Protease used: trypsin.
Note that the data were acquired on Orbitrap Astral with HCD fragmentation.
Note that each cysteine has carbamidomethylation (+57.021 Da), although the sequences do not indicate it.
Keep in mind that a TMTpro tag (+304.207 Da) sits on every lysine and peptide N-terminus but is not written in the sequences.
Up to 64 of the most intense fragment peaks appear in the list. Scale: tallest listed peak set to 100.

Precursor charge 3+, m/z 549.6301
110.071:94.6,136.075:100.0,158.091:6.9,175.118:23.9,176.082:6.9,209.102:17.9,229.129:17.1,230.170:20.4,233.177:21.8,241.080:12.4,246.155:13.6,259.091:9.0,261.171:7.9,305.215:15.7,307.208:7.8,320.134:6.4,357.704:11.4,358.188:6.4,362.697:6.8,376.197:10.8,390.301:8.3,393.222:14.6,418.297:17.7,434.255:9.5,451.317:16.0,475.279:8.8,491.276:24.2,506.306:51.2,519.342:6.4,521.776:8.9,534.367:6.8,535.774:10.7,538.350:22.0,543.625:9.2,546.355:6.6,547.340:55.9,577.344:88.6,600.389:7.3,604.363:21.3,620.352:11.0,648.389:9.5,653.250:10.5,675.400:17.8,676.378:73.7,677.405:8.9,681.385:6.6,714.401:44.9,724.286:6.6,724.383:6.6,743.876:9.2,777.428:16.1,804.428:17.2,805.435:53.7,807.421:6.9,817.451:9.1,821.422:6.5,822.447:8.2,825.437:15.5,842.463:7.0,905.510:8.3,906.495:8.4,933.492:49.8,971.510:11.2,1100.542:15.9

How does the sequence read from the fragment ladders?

The precursor at m/z 549.6301 with charge 3+ has a neutral mass of 1645.868 Da.

Start at 19.018 (water plus a proton) and follow the y series from the C-terminus:
y1 175.118: +156.100 = R
y2 246.155: +71.037 = A
y3 393.222: +147.067 = F
y4 506.306: +113.084 = L/I
y5 577.344: +71.038 = A
y6 714.401: +137.057 = H
y7 842.463: +128.062 = Q
y8 971.510: +129.047 = E
y9 1100.542: +129.032 = E
Last y ion to whole peptide (MH+): 546.33 = a gap that may be E + L/I, after taking off the terminal +304.21 (this step gives no order)

Stepping through the b ions from the N-terminus, beginning from a proton (1.007):
b1 418.297: +417.290 = L/I with the terminal +304.21
b2 547.340: +129.043 = E
b3 676.378: +129.038 = E
b5 933.492: +257.114 = a gap that may be A + W, or E + Q (this step gives no order)

Result: LEEEQHALFAR, 1645.875 Da (calculated). Telling L from I takes more than these masses.

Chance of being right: 99%
Annotation:
110.071  imm. H
158.091  y1-NH3+
175.118  y1+
209.102  internal-HA
229.129  y2-NH3+
241.080  internal-EE-H2O
246.155  y2+
259.091  internal-EE
305.215  cleaved tag
357.704  y6++
376.197  y3-NH3+
390.301  a1+
393.222  y3+
418.297  b1+
506.306  y4+
519.342  a2+
535.774  b6++
543.625  prec-H2O+++
547.340  b2+
577.344  y5+
648.389  a3+
676.378  b3+
714.401  y6+
825.437  y7-NH3+
842.463  y7+
933.492  b5+
971.510  y8+
1100.542  y9+